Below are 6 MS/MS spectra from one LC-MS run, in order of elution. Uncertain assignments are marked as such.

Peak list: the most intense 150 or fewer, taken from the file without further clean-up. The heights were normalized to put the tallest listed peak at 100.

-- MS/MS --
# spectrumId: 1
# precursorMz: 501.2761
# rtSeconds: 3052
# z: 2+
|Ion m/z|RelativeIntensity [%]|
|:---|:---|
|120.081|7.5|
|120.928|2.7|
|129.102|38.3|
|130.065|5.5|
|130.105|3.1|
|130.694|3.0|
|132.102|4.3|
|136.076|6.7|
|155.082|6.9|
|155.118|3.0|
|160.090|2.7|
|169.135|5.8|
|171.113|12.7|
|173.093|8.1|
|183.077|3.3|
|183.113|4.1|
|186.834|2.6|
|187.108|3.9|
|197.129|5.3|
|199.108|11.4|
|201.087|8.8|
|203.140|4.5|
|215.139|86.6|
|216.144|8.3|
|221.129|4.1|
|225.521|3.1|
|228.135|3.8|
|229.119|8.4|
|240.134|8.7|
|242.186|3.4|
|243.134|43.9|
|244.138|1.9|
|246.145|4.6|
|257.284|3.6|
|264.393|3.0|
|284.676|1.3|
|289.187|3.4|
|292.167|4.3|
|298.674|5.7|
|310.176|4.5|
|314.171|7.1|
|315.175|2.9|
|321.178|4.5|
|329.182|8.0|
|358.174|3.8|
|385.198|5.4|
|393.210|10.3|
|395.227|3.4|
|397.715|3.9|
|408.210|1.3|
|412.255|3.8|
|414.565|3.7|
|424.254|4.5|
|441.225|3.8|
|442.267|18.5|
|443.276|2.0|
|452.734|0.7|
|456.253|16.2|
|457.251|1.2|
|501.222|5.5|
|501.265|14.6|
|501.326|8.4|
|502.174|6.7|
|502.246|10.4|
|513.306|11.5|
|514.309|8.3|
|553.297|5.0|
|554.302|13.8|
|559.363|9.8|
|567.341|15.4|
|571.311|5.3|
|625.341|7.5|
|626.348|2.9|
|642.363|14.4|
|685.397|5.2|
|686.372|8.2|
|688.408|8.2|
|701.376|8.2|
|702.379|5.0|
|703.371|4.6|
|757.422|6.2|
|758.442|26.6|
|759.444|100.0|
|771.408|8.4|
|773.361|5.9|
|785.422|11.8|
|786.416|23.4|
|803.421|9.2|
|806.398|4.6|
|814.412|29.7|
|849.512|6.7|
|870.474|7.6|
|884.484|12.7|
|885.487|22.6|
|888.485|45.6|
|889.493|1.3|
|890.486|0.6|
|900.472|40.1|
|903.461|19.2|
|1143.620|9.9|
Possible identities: unknown

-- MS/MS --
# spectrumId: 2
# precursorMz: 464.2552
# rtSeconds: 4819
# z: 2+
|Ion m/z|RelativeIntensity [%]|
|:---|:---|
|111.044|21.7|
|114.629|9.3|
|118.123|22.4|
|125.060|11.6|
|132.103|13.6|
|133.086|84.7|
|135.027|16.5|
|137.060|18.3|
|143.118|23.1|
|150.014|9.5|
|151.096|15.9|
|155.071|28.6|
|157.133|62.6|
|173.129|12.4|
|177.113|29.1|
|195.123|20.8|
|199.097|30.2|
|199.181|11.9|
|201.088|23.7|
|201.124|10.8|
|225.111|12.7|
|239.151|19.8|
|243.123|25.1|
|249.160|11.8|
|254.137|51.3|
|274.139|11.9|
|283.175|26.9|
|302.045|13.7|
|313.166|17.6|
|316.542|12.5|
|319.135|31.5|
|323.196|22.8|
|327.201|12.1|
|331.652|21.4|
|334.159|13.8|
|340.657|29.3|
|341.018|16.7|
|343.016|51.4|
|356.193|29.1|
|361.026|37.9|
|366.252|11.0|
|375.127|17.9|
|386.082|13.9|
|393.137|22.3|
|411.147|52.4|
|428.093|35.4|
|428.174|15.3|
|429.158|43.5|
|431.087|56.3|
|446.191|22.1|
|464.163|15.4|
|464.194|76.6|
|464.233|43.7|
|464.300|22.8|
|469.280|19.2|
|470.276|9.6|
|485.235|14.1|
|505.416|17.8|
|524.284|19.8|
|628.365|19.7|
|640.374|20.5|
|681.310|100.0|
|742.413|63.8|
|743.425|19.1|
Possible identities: unidentified

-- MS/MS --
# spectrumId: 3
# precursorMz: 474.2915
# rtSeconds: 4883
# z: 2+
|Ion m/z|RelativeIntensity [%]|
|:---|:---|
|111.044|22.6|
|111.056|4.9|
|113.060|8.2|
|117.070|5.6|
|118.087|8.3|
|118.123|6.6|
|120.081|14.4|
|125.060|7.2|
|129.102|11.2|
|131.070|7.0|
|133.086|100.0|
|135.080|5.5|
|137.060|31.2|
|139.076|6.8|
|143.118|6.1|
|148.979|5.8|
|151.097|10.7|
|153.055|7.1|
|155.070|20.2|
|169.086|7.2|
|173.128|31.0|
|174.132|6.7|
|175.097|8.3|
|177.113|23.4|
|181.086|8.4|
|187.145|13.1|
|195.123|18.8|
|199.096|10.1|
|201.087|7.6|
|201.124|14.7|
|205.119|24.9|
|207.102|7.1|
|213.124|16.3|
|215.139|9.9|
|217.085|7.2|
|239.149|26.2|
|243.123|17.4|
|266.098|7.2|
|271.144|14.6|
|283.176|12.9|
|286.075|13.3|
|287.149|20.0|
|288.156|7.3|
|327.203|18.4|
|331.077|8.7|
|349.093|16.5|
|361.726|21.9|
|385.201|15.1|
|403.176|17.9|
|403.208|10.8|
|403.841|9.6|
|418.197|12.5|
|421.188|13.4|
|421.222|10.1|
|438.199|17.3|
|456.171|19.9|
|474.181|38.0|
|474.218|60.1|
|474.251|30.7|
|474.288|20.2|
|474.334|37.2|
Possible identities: unassigned

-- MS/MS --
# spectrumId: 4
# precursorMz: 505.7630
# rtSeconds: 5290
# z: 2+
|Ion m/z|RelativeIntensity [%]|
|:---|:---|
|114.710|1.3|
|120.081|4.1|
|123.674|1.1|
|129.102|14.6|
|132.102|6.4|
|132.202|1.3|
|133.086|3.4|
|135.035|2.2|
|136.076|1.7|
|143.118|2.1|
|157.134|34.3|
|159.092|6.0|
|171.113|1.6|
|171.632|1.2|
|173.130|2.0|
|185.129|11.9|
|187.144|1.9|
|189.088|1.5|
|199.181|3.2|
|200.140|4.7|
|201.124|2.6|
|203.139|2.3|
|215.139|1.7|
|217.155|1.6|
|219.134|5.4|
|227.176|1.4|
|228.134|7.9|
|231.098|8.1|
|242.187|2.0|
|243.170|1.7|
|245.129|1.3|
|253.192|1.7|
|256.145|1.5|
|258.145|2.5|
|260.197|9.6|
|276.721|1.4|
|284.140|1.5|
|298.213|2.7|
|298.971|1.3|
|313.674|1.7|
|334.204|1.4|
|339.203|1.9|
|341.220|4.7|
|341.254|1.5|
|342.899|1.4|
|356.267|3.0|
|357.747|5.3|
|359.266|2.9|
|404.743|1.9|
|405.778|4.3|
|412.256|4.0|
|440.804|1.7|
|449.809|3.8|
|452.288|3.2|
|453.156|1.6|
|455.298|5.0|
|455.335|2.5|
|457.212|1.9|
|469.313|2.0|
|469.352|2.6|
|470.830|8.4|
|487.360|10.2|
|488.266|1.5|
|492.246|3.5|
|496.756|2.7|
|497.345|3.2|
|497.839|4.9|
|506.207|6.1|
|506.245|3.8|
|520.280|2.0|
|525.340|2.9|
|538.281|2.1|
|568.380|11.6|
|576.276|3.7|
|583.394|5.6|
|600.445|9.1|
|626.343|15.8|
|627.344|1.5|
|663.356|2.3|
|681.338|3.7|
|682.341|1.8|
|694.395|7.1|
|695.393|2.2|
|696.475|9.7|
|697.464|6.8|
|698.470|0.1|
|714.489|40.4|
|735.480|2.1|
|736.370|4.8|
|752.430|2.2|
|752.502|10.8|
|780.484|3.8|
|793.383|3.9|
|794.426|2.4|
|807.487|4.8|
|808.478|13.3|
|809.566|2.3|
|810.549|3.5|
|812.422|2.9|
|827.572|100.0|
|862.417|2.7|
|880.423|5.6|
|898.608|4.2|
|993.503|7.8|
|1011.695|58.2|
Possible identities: unidentified
Seems to contain ions of: ALLNIKVKL, charge 2, m/z 506.35; its peaks: y1+ 132.10, b2+ 185.13, y2+ 260.20, b3+ 298.21, y3+ 359.27, b4+ 412.26, y4+ 487.36, b5+ 525.34, y5+ 600.45, y6+ 714.49, b7+ 752.50, y7+ 827.57

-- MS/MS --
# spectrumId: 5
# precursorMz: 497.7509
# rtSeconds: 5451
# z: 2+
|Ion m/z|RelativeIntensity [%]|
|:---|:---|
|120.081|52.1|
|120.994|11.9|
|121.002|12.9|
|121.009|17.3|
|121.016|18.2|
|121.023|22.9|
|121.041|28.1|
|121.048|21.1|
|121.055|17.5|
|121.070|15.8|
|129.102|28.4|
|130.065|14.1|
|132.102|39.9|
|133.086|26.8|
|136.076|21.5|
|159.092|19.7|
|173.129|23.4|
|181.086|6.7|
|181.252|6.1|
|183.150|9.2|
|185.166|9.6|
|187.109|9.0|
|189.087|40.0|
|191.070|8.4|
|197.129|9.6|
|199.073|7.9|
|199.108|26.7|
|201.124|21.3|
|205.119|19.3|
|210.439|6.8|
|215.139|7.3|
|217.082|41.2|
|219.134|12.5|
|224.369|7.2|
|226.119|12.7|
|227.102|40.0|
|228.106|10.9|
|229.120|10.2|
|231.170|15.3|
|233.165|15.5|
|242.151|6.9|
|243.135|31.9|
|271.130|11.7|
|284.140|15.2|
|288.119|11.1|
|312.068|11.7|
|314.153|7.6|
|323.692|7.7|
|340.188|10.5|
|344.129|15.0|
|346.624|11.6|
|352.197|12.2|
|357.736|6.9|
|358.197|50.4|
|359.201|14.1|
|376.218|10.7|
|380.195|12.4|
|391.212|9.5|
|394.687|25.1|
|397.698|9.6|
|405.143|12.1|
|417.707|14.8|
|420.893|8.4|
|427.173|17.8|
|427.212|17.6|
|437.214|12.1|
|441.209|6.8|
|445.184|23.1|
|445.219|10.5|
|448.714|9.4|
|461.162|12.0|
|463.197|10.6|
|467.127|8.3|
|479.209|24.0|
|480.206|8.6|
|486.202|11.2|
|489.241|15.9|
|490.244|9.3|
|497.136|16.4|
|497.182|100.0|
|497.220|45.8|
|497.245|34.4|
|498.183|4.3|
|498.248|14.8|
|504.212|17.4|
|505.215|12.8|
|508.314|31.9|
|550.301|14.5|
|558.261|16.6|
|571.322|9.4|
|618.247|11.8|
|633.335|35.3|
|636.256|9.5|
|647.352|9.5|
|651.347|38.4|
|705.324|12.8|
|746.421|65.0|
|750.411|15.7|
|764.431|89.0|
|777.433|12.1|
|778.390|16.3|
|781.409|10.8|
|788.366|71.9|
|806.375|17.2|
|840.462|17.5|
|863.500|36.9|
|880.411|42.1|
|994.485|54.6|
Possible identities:
- PELSFMTGI, probability 0.80
Annotated peaks:
132.10	y1+
227.10	b2+
340.19	b3+
427.21	b4+
705.32	b6+
806.38	b7+
788.37	b7-H2O+
199.11	a2+
489.24	precursor-NH3++
994.49	precursor+
120.08	F immonium
228.11	b2+ isotope
Probable second peptide in the scan: LEHGITLVI, charge 2, m/z 497.80; its peaks: y2+ 231.17, b2+ 243.14, b3+ 380.20, b4+ 437.21, b5+ 550.30, b6+ 651.35, b7+ 764.43, b8+ 863.50

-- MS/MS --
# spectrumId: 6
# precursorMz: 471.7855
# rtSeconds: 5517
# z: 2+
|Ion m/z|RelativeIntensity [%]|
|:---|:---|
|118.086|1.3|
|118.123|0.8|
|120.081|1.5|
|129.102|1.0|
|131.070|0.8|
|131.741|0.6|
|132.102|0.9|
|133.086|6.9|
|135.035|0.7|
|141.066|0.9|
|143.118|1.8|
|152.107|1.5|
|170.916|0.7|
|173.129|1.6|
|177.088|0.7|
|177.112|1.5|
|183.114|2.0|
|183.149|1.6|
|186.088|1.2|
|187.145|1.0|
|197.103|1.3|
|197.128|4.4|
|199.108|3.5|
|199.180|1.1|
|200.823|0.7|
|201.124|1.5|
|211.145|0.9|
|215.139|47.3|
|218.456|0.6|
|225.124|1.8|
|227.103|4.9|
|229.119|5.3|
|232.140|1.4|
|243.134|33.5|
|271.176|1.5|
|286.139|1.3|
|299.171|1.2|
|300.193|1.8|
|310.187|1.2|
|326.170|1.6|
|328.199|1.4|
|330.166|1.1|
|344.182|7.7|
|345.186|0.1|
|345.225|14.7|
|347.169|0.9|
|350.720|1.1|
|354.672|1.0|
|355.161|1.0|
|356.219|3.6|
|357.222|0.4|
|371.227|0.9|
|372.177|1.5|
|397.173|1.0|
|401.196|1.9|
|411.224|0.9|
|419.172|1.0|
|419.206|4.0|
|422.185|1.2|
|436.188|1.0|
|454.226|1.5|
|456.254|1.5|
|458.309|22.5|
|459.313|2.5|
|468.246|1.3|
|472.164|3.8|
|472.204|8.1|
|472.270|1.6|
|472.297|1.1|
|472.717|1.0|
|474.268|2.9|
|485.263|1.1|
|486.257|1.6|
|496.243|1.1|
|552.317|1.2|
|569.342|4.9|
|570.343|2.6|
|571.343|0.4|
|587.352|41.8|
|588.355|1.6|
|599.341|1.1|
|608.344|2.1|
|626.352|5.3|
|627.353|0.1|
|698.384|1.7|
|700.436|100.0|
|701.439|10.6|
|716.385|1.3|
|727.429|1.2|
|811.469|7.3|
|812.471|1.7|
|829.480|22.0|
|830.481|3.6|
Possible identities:
- LELELGRI, probability 0.95
Modifications: none | Calculated mass: 941.5546 Da | Share of listed intensity explained: 73% | Bond coverage: 6 of 7
Annotated peaks:
132.10	y1+
345.23	y3+
458.31	y4+
587.35	y5+
700.44	y6+
350.72	y6++
829.48	y7+
243.13	b2+
356.22	b3+
485.26	b4+
811.47	b7+
271.18	y2-NH3+
328.20	y3-NH3+
569.34	y5-H2O+
225.12	b2-H2O+
215.14	a2+
372.18	internal ELE
456.25	internal ELGR
357.22	b3+ isotope
459.31	y4+ isotope
570.34	y5-H2O+ isotope
571.34	y5-H2O+ 2nd isotope
588.36	y5+ isotope
701.44	y6+ isotope
812.47	b7+ isotope
830.48	y7+ isotope

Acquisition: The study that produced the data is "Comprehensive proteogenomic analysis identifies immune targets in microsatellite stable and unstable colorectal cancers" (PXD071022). The sample was prepared from Homo sapiens. Recorded for this sample: material: primary tumor tissue (large intestine); clinical group: mucinous adenocarcinoma; extract: HLA class I peptides (W6/32 immunoprecipitation). Take into account that no protease digestion was applied to these peptides. Instrument of acquisition: Orbitrap Ascend.